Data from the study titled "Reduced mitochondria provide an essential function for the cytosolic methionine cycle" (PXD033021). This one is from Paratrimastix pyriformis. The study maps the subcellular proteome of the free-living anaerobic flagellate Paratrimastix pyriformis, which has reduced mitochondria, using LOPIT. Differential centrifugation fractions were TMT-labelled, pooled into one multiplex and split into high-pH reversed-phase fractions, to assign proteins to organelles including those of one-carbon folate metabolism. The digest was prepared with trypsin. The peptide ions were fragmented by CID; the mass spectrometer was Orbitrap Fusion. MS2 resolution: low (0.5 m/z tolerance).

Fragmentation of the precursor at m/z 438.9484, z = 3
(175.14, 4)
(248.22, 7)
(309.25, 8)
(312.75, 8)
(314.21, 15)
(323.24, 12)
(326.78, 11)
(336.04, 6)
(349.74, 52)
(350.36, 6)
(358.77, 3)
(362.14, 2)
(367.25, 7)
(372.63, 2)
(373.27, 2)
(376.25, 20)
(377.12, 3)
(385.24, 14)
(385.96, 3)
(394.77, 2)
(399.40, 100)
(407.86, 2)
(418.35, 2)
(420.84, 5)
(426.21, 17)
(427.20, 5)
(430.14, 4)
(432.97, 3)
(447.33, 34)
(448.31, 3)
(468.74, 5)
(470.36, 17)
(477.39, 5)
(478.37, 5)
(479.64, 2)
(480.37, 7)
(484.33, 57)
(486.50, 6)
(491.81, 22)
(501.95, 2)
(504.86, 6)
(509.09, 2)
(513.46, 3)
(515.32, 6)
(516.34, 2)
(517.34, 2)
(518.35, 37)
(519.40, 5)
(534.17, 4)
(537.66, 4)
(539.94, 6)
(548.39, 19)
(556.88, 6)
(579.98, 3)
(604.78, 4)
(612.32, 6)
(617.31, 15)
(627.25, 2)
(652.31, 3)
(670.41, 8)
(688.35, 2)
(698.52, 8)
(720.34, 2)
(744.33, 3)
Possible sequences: {"[TMT6plex]-IHFAVAAK[TMT6plex]": "confident, 99%"}
Formula: C57[13C]8H105N13[15N]2O13; Calculated monoisotopic mass: 1313.8225 Da; Error: +0.6 ppm; Matched intensity: 50%; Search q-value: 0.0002; Source protein: Intraflagellar transport protein 57 (PAPYR_6447, A0ABQ8UKD1); Observed mass: 1313.823 Da; Order not fixed by the main ion series: I1-H2
Annotation:
ion	m/z
y4^2+	309.25
b3^2+	314.21
b4^2+	349.74
y1	376.25
y1 isotope	377.12
b5^2+	399.40
y6^2+	418.35
y2	447.33
y2 isotope	448.31
b7^2+	470.36
b2	480.37
y3	518.35
y3 isotope	519.40
y4	617.31
b4	698.52